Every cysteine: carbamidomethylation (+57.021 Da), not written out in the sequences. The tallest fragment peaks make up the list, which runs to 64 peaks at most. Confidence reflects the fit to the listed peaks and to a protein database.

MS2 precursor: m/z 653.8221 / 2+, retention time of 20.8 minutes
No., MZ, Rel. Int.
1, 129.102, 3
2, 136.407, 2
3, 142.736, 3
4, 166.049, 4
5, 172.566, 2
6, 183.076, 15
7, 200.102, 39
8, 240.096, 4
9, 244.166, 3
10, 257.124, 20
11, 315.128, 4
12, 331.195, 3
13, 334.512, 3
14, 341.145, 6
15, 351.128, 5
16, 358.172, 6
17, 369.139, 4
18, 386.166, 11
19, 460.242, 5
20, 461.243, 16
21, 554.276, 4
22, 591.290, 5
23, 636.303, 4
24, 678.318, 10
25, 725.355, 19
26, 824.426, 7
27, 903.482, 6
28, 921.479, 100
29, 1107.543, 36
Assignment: AQGEPVAGHESPK
Confidence: 99%
Molecular formula: C55H87N17O20 | Calculated mass: 1305.6313 Da | Precursor mass error: -1.3 ppm | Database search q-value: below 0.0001 | Protein's organism: Homo sapiens | Measured neutral mass: 1305.630 Da | Order not shown by the fragments: A1-Q2, A7-H9, P12-K13
Peak identities:
mz,ion
129.102,y1-18
183.076,b2-17
200.102,b2
240.096,b3-17
244.166,y2
257.124,b3
315.128,QGE internal
331.195,y3
358.172,a4
369.139,b4-17
386.166,b4
460.242,y4
461.243,y9(2+)
554.276,y11(2+)
591.290,PVAGHE internal
636.303,b7-17
725.355,y7
824.426,y8
921.479,y9
1107.543,y11

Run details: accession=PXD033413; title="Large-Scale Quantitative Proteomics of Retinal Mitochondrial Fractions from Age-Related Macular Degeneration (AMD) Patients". Source species: Homo sapiens. Sample details: material: retinal pigment epithelium, organelle-enriched fraction; clinical group: no AMD (Minnesota Grading System stage 1). Digestion protease: trypsin. Run on Orbitrap Fusion Lumos.